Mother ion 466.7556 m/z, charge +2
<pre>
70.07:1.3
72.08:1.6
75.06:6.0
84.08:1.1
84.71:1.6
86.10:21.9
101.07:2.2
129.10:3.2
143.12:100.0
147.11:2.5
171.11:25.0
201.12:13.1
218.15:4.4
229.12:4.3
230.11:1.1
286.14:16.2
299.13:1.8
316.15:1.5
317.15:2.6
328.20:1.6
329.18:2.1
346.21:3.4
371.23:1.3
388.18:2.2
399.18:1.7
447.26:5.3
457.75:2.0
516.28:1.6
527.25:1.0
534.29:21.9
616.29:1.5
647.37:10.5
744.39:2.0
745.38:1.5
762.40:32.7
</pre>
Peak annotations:
147.11	y1
218.15	y2
346.21	y3
447.26	y4
534.29	y5
647.37	y6
762.40	y7
171.11	b2
286.14	b3
129.10	y1-H2O
201.12	y2-NH3
328.20	y3-H2O
329.18	y3-NH3
516.28	y5-H2O
744.39	y7-H2O
745.38	y7-NH3
143.12	a2
457.75	precursor-H2O^2
229.12	int ID
230.11	int TQ
299.13	int STQ-H2O
316.15	int DIS
317.15	int STQ
388.18	int STQA
84.08	immonium K-NH3
86.10	immonium L/I
101.07	immonium Q
Interpretation: GIDISTQAK
P(correct): 0.99
Also possible: n/a
Chemical formula: C39H69N11O15
Theoretical neutral mass: 931.4975 Da
Intensity explained: 95%
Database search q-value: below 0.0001
Source protein: fructose-bisphosphate aldolase (Pden_1920, A1B3C0)
Protein positions: 228-236
Stretches of unproven order: G1-I2

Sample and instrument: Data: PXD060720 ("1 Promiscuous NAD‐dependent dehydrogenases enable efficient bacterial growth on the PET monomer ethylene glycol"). The sample analysed here came from Paracoccus denitrificans SD1. Conditions of this sample: material: cells. Proteins were proteolysed with trypsin. Instrument: Orbitrap Exploris 480, HCD.